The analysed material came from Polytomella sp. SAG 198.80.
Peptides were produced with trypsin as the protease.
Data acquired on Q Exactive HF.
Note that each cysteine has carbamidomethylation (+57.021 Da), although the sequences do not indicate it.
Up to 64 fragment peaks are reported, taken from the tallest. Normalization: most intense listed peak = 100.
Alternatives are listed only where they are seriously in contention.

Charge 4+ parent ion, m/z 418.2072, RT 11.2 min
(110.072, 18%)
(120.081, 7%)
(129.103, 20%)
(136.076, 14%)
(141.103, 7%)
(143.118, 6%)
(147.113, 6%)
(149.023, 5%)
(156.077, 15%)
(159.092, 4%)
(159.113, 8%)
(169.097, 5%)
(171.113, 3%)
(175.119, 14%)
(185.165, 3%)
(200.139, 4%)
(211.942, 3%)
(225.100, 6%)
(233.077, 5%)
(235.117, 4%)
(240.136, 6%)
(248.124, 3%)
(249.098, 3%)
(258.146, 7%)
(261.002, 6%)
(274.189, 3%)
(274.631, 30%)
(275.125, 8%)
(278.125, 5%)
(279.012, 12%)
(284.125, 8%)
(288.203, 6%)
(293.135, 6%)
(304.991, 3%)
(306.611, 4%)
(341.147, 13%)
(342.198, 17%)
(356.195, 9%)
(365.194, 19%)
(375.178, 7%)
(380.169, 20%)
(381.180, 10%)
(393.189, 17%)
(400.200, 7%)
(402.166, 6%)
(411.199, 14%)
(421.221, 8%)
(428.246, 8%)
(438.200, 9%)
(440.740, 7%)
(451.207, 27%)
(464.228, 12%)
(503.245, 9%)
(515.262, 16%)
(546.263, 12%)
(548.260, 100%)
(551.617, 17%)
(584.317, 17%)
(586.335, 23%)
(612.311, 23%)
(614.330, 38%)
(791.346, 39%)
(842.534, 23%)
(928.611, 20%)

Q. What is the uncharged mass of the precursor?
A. 1668.800 Da, found by subtracting 1.00728 from the m/z and multiplying the difference by 4.

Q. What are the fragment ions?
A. [(156.077, "y1"), (293.135, "y2"), (380.169, "y3"), (451.207, "y4"), (548.260, "y5"), (274.631, "y5 2+"), (791.346, "y8"), (171.113, "b2"), (428.246, "b4"), (614.330, "b5"), (356.195, "b6 2+"), (275.125, "y2-H2O"), (141.103, "b3-H2O 2+"), (143.118, "a2"), (586.335, "a5"), (169.097, "int PA"), (200.139, "int AK"), (225.100, "int SH"), (240.136, "int APA"), (258.146, "int KE"), (284.125, "int PAD"), (341.147, "int PADG"), (381.180, "int PPAD"), (393.189, "int PASH"), (438.200, "int PPADG"), (515.262, "int AKEW"), (110.072, "immonium H"), (159.092, "immonium W")]

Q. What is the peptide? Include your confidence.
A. VAKEWPPADGAPASHH (confidence 0.99)

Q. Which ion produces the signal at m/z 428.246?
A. m/z 428.246 is labelled b4, which refers to the first 4 residues (VAKE), charge 1+.

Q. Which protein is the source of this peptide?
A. Uncharacterized protein (PPAR00522_LOCUS7247, A0A7S0YDU0, Polytomella parva), residues 110 to 125.

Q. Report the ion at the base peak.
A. m/z 548.260 is identified as y5, representing the last 5 residues (PASHH), charge 1+.